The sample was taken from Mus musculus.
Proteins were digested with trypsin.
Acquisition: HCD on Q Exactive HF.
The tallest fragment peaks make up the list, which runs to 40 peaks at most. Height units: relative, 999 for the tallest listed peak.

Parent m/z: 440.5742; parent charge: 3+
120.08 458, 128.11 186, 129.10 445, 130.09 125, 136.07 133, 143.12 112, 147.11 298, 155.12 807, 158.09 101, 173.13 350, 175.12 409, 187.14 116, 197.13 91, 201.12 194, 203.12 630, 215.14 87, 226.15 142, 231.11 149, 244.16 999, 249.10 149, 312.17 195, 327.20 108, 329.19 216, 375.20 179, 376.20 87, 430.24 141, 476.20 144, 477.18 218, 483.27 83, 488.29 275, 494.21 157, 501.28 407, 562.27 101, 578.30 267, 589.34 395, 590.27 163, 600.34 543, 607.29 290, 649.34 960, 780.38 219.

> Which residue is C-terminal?
Arginine [R].

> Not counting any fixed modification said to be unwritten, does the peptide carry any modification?
No, there is none to report.

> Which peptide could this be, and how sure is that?
QHGGNIIVATPGR, probability 99%

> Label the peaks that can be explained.
175.12 (y1+), 329.19 (y3+), 430.24 (y4+), 501.28 (y5+), 600.34 (y6+), 494.21 (b5+), 607.29 (b6+), 158.09 (y1-NH3+), 312.17 (y3-NH3+), 483.27 (y5-H2O+), 249.10 (b2-NH3+), 476.20 (b5-H2O+), 477.18 (b5-NH3+), 590.27 (b6-NH3+)